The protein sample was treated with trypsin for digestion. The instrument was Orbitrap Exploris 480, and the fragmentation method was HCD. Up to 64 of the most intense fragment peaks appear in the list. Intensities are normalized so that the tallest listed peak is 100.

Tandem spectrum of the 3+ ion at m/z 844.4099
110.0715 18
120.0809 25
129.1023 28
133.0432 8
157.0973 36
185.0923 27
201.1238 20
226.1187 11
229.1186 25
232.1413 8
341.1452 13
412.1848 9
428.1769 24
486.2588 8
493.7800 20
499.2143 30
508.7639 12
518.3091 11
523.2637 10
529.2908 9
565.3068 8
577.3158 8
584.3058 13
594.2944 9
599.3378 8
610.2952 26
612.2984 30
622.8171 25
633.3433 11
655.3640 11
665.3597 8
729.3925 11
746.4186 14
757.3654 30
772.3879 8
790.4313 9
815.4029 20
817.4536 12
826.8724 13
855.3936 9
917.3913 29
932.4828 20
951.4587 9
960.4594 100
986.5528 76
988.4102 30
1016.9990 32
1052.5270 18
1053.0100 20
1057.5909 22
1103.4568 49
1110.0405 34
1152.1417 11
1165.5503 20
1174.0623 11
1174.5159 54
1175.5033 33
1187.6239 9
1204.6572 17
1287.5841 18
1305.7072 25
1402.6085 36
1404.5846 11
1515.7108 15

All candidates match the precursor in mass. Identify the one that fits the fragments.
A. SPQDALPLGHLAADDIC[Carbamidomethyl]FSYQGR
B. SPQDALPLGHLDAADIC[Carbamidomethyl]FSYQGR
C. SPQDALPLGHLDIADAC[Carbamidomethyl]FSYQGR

Option: C; peptide: SPQDALPLGHLDIADAC[Carbamidomethyl]FSYQGR. Ion types: b and y; matched: 20 for A, 22 for B and 25 for C.

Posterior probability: 0.99
Assigned peaks:
* 232.1413 = y2
* 523.2637 = y4
* 610.2952 = y5
* 757.3654 = y6
* 917.3913 = y7
* 1103.4568 = y9
* 1174.5159 = y10
* 1287.5841 = y11
* 1402.6085 = y12
* 1515.7108 = y13
* 826.8724 = y14(2+)
* 855.3936 = y15(2+)
* 960.4594 = y17(2+)
* 1016.9990 = y18(2+)
* 1052.5270 = y19(2+)
* 1110.0405 = y20(2+)
* 1174.0623 = y21(2+)
* 185.0923 = b2
* 428.1769 = b4
* 499.2143 = b5
* 612.2984 = b6
* 508.7639 = b10(2+)
* 565.3068 = b11(2+)
* 622.8171 = b12(2+)
* 772.3879 = b15(2+)
* 951.4587 = y17-18(2+)
* 1165.5503 = y21-17(2+)
* 594.2944 = b6-18
* 157.0973 = a2
* 584.3058 = a6
* 226.1187 = int(PQ)
* 341.1452 = int(PQD)
* 412.1848 = int(PQDA)
* 518.3091 = int(PLGHL)
* 110.0715 = imm(H)
* 120.0809 = imm(F)
* 133.0432 = imm(C(cam))
Likely also present: VETGVLKPGM[Oxidation]VVTFAPVNVTTEVK [z=3] - b2 229.1186, b5 486.2588, b6 599.3378, y7 790.4313, y9 986.5528, y10 1057.5909, y11 1204.6572, y12 1305.7072